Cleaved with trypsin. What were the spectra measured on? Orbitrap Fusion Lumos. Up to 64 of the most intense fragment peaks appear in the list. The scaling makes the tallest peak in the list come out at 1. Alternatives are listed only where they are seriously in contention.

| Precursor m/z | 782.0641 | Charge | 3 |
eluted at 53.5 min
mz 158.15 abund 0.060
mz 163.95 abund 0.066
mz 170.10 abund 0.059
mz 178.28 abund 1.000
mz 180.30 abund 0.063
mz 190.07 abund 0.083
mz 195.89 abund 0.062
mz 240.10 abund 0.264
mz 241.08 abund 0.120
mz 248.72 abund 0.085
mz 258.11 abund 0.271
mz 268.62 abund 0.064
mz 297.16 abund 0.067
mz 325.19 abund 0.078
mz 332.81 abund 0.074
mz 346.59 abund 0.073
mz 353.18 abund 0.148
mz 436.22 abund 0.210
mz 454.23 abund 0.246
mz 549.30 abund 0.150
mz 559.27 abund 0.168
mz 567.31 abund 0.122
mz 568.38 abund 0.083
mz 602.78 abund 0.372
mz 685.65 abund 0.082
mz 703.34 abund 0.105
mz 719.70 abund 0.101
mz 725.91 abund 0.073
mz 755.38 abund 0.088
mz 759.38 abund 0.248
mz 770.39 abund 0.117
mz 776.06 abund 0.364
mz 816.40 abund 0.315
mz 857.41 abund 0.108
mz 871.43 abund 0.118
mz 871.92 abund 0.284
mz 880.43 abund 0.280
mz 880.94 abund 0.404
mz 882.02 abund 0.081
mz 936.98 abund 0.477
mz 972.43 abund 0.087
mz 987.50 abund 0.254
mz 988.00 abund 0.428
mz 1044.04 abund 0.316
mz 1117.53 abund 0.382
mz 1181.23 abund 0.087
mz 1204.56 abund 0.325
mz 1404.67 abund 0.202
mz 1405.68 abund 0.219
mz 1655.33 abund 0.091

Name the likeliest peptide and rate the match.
{"EQLTLQNLSISPYEAHQGTSK": "99%"}

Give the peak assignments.
936.98: y17++, 988.00: y18++ M+1, 880.94: y16++ M+1, 1117.53: y10, 602.78: y11++, 776.06: p-H2O+++, 1204.56: y11, 1044.04: y19++, 816.40: y15++, 871.92: y16-NH3++, 880.43: y16++, 258.11: b2, 240.10: b2-H2O, 987.50: y18++, 759.38: y14++, 454.23: b4-H2O, 1405.68: y13 M+1, 1404.67: y13, 559.27: y10++, 353.18: b3-H2O, 567.31: b5-H2O, 241.08: b2-NH3, 871.43: y16-H2O++, 857.41: y8